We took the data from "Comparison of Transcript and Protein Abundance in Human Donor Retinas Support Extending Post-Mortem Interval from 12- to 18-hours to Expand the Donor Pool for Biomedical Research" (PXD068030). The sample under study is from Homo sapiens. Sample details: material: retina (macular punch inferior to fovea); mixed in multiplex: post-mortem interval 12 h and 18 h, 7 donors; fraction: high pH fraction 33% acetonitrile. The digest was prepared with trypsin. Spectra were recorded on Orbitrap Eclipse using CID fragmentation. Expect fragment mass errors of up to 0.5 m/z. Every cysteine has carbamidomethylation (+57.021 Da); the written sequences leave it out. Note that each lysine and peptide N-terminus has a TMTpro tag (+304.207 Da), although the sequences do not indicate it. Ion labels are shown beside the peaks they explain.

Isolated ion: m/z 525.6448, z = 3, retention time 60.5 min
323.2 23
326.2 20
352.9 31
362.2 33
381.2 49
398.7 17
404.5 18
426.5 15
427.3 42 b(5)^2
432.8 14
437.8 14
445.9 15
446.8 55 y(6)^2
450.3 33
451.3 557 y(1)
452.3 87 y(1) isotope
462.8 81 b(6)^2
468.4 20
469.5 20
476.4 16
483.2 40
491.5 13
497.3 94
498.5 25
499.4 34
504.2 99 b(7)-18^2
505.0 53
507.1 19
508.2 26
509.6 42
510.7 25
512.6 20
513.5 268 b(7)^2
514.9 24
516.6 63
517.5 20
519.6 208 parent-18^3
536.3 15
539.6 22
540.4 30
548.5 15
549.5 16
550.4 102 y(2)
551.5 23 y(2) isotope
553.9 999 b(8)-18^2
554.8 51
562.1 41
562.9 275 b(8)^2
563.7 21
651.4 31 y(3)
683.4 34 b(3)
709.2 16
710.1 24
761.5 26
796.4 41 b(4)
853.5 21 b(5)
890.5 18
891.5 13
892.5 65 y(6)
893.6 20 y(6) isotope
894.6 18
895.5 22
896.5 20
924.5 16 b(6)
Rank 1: ACFLGATVK
Estimated confidence: very strong, 99%
Other possibilities: -
Modifications: only the fixed ones | Chemical formula: C59[13C]14H121N13[15N]4O18S | Theoretical neutral mass: 1573.9147 Da | Precursor error: -1.4 ppm | Matched intensity: 72% | Bonds covered: 6 of 8 | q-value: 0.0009 | Source protein: L-2-hydroxyglutarate dehydrogenase, mitochondrial (L2HGDH, Q9H9P8) | Residues: 375-383 | Neutral mass: 1573.913 Da | Order not shown by the fragments: A1-F3